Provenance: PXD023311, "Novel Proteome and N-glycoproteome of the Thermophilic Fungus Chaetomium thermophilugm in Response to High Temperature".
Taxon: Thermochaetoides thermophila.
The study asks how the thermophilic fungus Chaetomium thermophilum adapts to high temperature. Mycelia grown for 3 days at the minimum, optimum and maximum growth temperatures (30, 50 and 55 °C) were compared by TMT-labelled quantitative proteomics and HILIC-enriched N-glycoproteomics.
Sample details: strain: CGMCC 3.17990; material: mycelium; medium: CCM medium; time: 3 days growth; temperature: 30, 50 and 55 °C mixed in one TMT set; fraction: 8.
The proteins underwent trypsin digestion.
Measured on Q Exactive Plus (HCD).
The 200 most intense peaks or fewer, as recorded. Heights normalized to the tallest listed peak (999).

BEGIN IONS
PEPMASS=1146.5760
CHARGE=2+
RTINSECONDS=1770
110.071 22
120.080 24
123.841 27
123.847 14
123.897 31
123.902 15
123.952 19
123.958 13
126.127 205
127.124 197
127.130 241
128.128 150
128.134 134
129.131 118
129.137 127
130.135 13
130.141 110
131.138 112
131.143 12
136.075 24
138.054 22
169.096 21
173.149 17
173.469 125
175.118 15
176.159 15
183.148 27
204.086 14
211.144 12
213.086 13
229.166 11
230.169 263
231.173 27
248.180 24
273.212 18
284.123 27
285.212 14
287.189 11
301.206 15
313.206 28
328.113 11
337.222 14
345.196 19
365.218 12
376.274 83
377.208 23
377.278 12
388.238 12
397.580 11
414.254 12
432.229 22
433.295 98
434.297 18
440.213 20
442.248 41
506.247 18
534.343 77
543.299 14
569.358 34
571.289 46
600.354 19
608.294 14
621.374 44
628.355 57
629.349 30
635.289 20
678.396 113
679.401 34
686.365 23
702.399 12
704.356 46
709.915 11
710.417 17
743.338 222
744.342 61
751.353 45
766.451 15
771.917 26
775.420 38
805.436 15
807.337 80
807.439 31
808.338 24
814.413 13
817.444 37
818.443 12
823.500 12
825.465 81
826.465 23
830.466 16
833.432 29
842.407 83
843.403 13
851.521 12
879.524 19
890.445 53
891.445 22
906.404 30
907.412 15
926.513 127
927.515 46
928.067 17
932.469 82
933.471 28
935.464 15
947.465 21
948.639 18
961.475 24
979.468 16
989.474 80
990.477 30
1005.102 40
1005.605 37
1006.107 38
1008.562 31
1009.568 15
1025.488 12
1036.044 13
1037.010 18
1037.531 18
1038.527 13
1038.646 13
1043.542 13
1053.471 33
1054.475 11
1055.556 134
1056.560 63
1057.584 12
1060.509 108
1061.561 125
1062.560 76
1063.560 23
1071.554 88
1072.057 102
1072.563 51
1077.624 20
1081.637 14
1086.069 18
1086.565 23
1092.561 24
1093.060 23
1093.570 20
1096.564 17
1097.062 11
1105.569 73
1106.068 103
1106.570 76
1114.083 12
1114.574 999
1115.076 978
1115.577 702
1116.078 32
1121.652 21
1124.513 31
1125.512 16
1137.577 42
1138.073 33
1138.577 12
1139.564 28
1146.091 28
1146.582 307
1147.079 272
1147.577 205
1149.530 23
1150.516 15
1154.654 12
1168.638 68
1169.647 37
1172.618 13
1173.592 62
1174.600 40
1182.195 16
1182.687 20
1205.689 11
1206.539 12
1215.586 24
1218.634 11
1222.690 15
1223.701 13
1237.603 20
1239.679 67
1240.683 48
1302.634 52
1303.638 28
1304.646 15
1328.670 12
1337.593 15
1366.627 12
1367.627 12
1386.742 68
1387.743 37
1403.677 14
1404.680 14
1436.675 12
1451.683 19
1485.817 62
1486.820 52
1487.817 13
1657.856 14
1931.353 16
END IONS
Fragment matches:
* 120.080 = imm. F
* 126.127 = reporter
* 127.124 = reporter
* 127.130 = reporter
* 128.128 = reporter
* 128.134 = reporter
* 129.131 = reporter
* 129.137 = reporter
* 130.135 = reporter
* 130.141 = reporter
* 131.138 = reporter
* 131.143 = reporter
* 230.169 = whole tag
* 231.173 = whole tag isotope
* 376.274 = y1
* 377.208 = b1
* 377.278 = y1 isotope
* 433.295 = y2
* 434.297 = y2 isotope
* 442.248 = b2-CH4SO
* 506.247 = b2
* 534.343 = y3
* 571.289 = b3-CH4SO
* 621.374 = y4
* 635.289 = b3
* 678.396 = y5
* 679.401 = y5 isotope
* 743.338 = b5-CH4SO
* 744.342 = b5-CH4SO isotope
* 807.337 = b5
* 808.338 = b5 isotope
* 825.465 = y6
* 826.465 = y6 isotope
* 842.407 = b6-CH4SO
* 843.403 = b6-CH4SO isotope
* 906.404 = b6
* 907.412 = b6 isotope
* 926.513 = y7
* 927.515 = y7 isotope
* 989.474 = b7-CH4SO
* 990.477 = b7-CH4SO isotope
* 1053.471 = b7
* 1054.475 = b7 isotope
* 1055.556 = y8
* 1056.560 = y8 isotope
* 1060.509 = b8-CH4SO
* 1114.574 = precursor-CH4SO 2+
* 1115.076 = precursor-CH4SO 2+ isotope
* 1115.577 = precursor-CH4SO 2+ 2nd isotope
* 1116.078 = precursor-CH4SO 2+ 3rd isotope
* 1124.513 = b8
* 1125.512 = b8 isotope
* 1137.577 = precursor-H2O 2+
* 1138.073 = precursor-H2O 2+ isotope
* 1138.577 = precursor-H2O 2+ 2nd isotope
* 1146.582 = precursor 2+
* 1147.079 = precursor 2+ isotope
* 1147.577 = precursor 2+ 2nd isotope
* 1168.638 = y9
* 1169.647 = y9 isotope
* 1173.592 = b9-CH4SO
* 1174.600 = b9-CH4SO isotope
* 1237.603 = b9
* 1239.679 = y10
* 1240.683 = y10 isotope
* 1302.634 = b10-CH4SO
* 1303.638 = b10-CH4SO isotope
* 1304.646 = b10-CH4SO 2nd isotope
* 1366.627 = b10
* 1367.627 = b10 isotope
* 1386.742 = y11
* 1387.743 = y11 isotope
* 1403.677 = b11-CH4SO
* 1404.680 = b11-CH4SO isotope
* 1485.817 = y12
* 1486.820 = y12 isotope
* 1487.817 = y12 2nd isotope
* 1657.856 = y14
Sequence: [+229.1629]-M[+15.9949]EEGDVFAIETFGSTGK[+229.1629] [99%]
Modifications: a TMT 6/10/11-plex tag on the N-terminus, oxidation on M1 and a TMT 6/10/11-plex tag on K17 | Calculated mass: 2291.1397 Da | Mass error: -1.0 ppm | Cleavages seen: 15 of 16 | From protein: Methionine aminopeptidase 2 (CTHT_0063100, G0SEA9) | Protein positions: 321-337 | Species: Chaetomium thermophilum | Observed mass: 2291.137 Da